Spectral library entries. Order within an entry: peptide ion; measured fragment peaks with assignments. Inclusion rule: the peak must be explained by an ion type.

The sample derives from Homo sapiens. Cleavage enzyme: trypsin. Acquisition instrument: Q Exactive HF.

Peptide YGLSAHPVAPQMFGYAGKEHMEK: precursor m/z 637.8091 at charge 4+
peak 104.054 0.09 imm. M
peak 110.072 0.17 imm. H
peak 120.081 0.19 imm. F
peak 129.102 0.17 y1-H2O
peak 130.086 0.06 y1-NH3
peak 136.076 1.00 imm. Y
peak 147.113 0.06 y1
peak 169.134 0.05 internal-PV-CO
peak 186.124 0.02 internal-GK
peak 193.097 0.06 a2
peak 197.129 0.02 internal-PV
peak 198.125 0.02 internal-PQ-CO
peak 221.093 0.10 b2
peak 226.119 0.11 internal-PQ
peak 258.146 0.02 y2-H2O
peak 268.165 0.03 internal-PVA
peak 276.157 0.02 y2
peak 296.136 0.02 internal-SAH
peak 357.157 0.02 internal-PQM
peak 407.198 0.03 y3
peak 544.253 0.06 y4
peak 546.762 0.02 y9 2+
peak 575.271 0.07 y10 2+
peak 629.306 0.06 b6
peak 648.807 0.02 y11 2+
peak 673.305 0.03 y5
peak 714.322 0.03 y12 2+
peak 778.350 0.02 y13 2+
peak 801.398 0.02 y6
peak 826.883 0.08 y14 2+
peak 858.410 0.08 y7
peak 862.403 0.05 y15 2+
peak 896.459 0.06 b9
peak 929.444 0.09 y8
peak 960.460 0.07 y17 2+
peak 1092.514 0.02 y9
peak 1149.533 0.11 y10
peak 1296.611 0.03 y11
peak 1297.611 0.03 y11 13C
How sure: confident, 99%

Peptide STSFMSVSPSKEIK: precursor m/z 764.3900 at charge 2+
peak 129.102 1.00 y1-H2O
peak 130.086 0.24 y1-NH3
peak 147.113 0.42 y1
peak 171.075 0.11 b2-H2O
peak 189.087 0.12 b2
peak 235.108 0.10 internal-SF
peak 258.108 0.74 b3-H2O
peak 405.176 0.24 b4-H2O
peak 701.418 0.51 y6
peak 788.445 0.49 y7
peak 887.516 0.54 y8
peak 974.540 0.81 y9
peak 1105.586 0.22 y10
peak 1252.647 0.14 y11
How sure: confident, 99%

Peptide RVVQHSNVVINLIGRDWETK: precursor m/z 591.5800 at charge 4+
peak 110.071 0.97 imm. H
peak 129.102 1.00 y1-H2O
peak 130.086 0.19 y1-NH3
peak 147.112 0.60 y1
peak 248.160 0.26 y2
peak 354.202 0.26 b6 2+
peak 411.221 0.28 b7 2+
peak 460.753 0.62 b8 2+
peak 483.303 0.69 b4
peak 501.284 0.17 b9-H2O 2+
peak 563.284 0.17 y4
peak 620.356 0.18 b5
peak 672.862 0.16 y11 2+
peak 891.428 0.17 y7
How sure: confident, 99%

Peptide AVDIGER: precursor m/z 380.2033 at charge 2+
peak 112.087 0.01 imm. R-NH3
peak 143.118 1.00 a2
peak 158.092 0.06 y1-NH3
peak 159.077 0.02 internal-GE-CO
peak 171.113 0.23 b2
peak 175.119 0.24 y1
peak 187.071 0.03 internal-GE
peak 201.124 0.12 internal-DI-CO
peak 215.103 0.04 internal-VD
peak 229.119 0.03 internal-DI
peak 286.140 0.12 b3
peak 287.137 0.01 y2-NH3
peak 344.158 0.10 y3-NH3
peak 361.183 0.21 y3
peak 457.240 0.03 y4-NH3
peak 474.267 0.52 y4
peak 571.282 0.03 y5-H2O
peak 572.270 0.05 y5-NH3
peak 589.294 0.85 y5
peak 688.361 0.04 y6
How sure: confident, 99%

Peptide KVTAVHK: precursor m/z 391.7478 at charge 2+
peak 101.108 0.05 a1
peak 110.072 0.47 imm. H
peak 129.103 1.00 y1-H2O
peak 130.086 0.14 y1-NH3
peak 147.113 0.15 y1
peak 200.177 0.04 a2
peak 210.160 0.04 b2-H2O
peak 211.144 0.04 b2-NH3
peak 228.171 0.04 b2
peak 237.135 0.06 internal-VH
peak 254.150 0.05 internal-VTA-H2O
peak 266.162 0.26 y2-H2O
peak 272.161 0.03 internal-VTA
peak 284.172 0.32 y2
peak 308.171 0.01 internal-AVH
peak 327.697 0.02 y6 2+
peak 371.228 0.02 internal-VTAV
peak 383.238 0.15 y3
peak 400.257 0.01 b4
peak 409.219 0.13 internal-TAVH
peak 454.280 0.05 y4
peak 471.329 0.02 a5
peak 482.300 0.01 b5-NH3
peak 499.323 0.05 b5
peak 537.313 0.08 y5-H2O
peak 555.326 0.34 y5
peak 608.385 0.01 a6
peak 636.384 0.07 b6
peak 637.371 0.03 y6-NH3
peak 654.394 0.24 y6
How sure: confident, 99%